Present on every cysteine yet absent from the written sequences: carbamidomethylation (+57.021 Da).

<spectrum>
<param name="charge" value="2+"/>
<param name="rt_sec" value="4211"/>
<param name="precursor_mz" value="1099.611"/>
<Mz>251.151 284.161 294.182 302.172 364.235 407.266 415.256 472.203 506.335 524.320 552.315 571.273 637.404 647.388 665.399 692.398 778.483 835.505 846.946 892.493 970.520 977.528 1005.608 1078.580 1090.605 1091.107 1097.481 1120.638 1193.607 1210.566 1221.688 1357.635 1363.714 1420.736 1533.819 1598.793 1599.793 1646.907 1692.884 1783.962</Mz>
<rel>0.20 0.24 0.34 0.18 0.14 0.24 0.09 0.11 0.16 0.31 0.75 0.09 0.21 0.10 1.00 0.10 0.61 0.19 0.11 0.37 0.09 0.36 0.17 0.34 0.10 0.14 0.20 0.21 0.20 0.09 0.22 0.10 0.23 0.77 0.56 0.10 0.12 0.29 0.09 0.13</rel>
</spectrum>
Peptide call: STLLHLLGGLDTPTSGEVLFK (99%)
Formula: C100H164N24O31
Share of listed intensity explained: 89%
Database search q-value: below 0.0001
Protein match: Lipoprotein-releasing system ATP-binding protein LolD (lolD, Q7N3A6)
Protein's organism: Photorhabdus laumondii
Order taken from the database: S1-L3, G9-L10, P13-S15, G16-E17, F20-K21
Fragment matches: 251.151 is int LH, 284.161 is b3-H2O, 294.182 is y2, 302.172 is b3, 364.235 is int LLH, 407.266 is y3, 415.256 is b4, 472.203 is int PTSGE, 506.335 is y4, 524.320 is a5, 552.315 is b5, 571.273 is int PTSGEV, 637.404 is a6, 647.388 is b6-H2O, 665.399 is b6, 692.398 is y6, 778.483 is b7, 835.505 is b8, 846.946 is b17^2+, 977.528 is y9, 1005.608 is b10, 1078.580 is y10, 1090.605 is parent-H2O^2+, 1091.107 is parent-H2O^2+ isotope, 1120.638 is b11, 1193.607 is y11, 1221.688 is b12, 1363.714 is y13, 1420.736 is y14, 1533.819 is y15, 1646.907 is y16, 1692.884 is b17, 1783.962 is y17

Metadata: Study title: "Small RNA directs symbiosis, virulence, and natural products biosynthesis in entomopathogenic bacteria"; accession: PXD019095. This one is from Photorhabdus laumondii. The digestion used trypsin. Recorded on Q Exactive.